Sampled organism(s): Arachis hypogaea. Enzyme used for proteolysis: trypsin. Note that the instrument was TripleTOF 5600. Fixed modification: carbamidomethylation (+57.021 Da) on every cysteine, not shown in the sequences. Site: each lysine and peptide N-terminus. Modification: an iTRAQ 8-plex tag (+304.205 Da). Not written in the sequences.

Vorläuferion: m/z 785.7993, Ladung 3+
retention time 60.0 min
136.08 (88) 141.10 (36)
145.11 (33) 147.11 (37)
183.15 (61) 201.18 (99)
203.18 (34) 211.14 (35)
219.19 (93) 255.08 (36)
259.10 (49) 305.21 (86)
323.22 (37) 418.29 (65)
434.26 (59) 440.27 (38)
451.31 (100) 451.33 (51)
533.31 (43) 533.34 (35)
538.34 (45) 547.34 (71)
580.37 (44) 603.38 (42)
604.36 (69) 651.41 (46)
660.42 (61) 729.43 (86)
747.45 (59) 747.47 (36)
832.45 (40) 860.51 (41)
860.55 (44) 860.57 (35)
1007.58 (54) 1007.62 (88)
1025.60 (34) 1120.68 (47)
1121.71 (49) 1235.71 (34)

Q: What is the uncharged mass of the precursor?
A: 2354.376 Da, found by subtracting 1.00728 from the m/z and multiplying the difference by 3.

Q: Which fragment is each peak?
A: 451.31 (y1 +K), 1235.71 (y9), 434.26 (b1 +E), 547.34 (b2 +I), 660.42 (b3 +L), 747.45 (b4 +S), 860.55 (b5 +L), 1007.62 (b6 +F), 1120.68 (b7 +L), 1007.58 (y7-H2O), 729.43 (b4-H2O)

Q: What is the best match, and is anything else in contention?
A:
* EILSLFLPLTDSALSK (near certain, 99%)